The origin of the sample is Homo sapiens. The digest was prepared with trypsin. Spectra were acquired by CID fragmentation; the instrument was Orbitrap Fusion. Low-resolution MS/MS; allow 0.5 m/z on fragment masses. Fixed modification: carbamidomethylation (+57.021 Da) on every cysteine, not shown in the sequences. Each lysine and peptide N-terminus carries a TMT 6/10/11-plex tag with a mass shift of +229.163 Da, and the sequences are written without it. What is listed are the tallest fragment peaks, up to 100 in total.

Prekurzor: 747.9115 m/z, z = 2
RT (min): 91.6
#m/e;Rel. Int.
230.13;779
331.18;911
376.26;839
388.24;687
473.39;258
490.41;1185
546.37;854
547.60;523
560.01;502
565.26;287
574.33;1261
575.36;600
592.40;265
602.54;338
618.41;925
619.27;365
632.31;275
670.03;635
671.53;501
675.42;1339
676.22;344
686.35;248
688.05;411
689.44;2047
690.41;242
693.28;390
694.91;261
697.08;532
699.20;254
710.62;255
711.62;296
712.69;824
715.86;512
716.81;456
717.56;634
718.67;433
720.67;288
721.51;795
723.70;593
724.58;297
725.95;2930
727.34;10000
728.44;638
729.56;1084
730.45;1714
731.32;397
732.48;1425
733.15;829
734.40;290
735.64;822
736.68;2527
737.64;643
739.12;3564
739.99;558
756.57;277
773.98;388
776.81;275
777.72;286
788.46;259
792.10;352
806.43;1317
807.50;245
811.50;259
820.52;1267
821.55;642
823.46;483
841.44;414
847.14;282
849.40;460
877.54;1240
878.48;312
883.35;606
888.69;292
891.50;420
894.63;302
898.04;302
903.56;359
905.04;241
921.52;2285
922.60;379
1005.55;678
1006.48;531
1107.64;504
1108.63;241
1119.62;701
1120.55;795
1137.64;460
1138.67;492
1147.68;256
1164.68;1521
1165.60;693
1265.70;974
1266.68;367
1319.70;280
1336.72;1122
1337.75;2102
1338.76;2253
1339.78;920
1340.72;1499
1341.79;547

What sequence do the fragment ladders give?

Charge 2+ and m/z 747.9115 put the neutral mass of the precursor at 1493.808 Da.

We read the y series from the C-terminus, starting from water plus a proton (19.018):
y1 376.26: +357.24 = K(+229.16)
y2 490.41: +114.15 = N
y3 618.41: +128.00 = Q
y4 689.44: +71.03 = A
y5 820.52: +131.08 = M
y6 921.52: +101.00 = T
y7 1107.64: +186.12 = W
y8 1164.68: +57.04 = G
From the last y ion to the intact peptide (MH+): 330.14 = T with the terminal +229.16

b ions: N-terminus first, starting mass one proton (1.007):
b1 331.18: +330.17 = T with the terminal +229.16
b2 388.24: +57.06 = G
b3 574.33: +186.09 = W
b4 675.42: +101.09 = T
b5 806.43: +131.01 = M
b6 877.54: +71.11 = A
b7 1005.55: +128.01 = Q
b8 1119.62: +114.07 = N
Mass difference, last b ion to MH+ minus H2O: 357.19 = K(+229.16)

We match the spectrum to TGWTMAQNK, calculated mass 1493.807 Da.

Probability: 99%
Fragment assignments: 376.26 y1, 490.41 y2, 618.41 y3, 689.44 y4, 820.52 y5, 921.52 y6, 1107.64 y7, 1164.68 y8, 331.18 b1, 388.24 b2, 574.33 b3, 675.42 b4, 806.43 b5, 877.54 b6, 1005.55 b7, 1119.62 b8, 473.39 y2-NH3, 903.56 y6-H2O, 1147.68 y8-NH3, 788.46 b5-H2O, 546.37 a3, 739.12 precursor-H2O²⁺, 575.36 b3 M+1, 619.27 y3 M+1, 676.22 b4 M+1, 690.41 y4 M+1, 807.50 b5 M+1, 821.55 y5 M+1, 878.48 b6 M+1, 922.60 y6 M+1, 1006.48 b7 M+1, 1108.63 y7 M+1, 1165.60 y8 M+1